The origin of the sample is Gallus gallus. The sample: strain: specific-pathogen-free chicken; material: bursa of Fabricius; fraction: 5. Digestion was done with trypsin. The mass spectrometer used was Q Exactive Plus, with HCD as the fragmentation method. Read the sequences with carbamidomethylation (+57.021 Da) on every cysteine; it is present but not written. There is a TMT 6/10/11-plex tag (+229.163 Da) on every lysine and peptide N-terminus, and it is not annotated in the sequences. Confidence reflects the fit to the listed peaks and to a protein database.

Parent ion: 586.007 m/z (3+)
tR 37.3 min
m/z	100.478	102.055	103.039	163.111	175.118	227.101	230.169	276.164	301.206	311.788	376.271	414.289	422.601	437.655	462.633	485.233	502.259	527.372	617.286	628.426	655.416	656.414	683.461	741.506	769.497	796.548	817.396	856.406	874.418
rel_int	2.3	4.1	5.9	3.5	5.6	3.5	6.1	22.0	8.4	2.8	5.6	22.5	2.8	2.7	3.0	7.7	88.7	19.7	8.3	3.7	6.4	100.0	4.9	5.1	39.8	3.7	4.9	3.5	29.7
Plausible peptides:
- ALIEILGSLDPETR	99%
Modifications: only the fixed ones | Source protein: Hydroxyacylglutathione hydrolase, mitochondrial (HAGH, Q5ZI23) | Residues: 205-218 | Species: Gallus gallus | Observed mass: 1754.999 Da
Peak annotations: 175.118 -> y1 | 276.164 -> y2 | 502.259 -> y4 | 617.286 -> y5 | 817.396 -> y7 | 874.418 -> y8 | 301.206 -> b1 | 414.289 -> b2 | 527.372 -> b3 | 656.414 -> b4 | 769.497 -> b5 | 485.233 -> y4-NH3 | 856.406 -> y8-H2O | 741.506 -> a5 | 227.101 -> internal PE | 102.055 -> imm(E) | 230.169 -> whole tag